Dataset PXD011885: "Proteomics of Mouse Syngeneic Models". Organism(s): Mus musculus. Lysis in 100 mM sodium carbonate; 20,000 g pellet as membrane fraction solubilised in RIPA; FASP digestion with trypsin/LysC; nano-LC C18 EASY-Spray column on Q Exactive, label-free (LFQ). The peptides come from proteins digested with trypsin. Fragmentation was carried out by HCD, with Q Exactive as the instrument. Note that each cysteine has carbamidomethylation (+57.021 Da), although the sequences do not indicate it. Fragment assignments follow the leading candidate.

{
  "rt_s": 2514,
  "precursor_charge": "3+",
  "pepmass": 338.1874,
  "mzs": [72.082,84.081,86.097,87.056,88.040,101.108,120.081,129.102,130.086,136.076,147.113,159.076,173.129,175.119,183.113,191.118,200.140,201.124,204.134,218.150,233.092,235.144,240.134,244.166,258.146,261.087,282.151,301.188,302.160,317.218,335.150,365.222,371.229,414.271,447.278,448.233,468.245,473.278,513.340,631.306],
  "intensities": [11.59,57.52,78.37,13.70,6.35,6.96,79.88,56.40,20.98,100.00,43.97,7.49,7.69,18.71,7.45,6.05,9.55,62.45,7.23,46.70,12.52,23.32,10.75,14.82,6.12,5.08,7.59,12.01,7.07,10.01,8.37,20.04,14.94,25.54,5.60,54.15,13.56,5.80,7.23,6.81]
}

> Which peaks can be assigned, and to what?
147.113  y1 +K
218.150  y2 +A
365.222  y3 +F
183.113  y3 2+
258.146  b2 +KE
371.229  b3 +L
129.102  y1-H2O
130.086  y1-NH3
200.140  y2-H2O
201.124  y2-NH3
240.134  b2-H2O
468.245  b4-NH3
631.306  b5-NH3
101.108  a1
84.081  immonium K-NH3
86.097  immonium L/I
87.056  immonium N
120.081  immonium F
136.076  immonium Y

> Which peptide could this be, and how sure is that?
#1 KELNYFAK - 0.99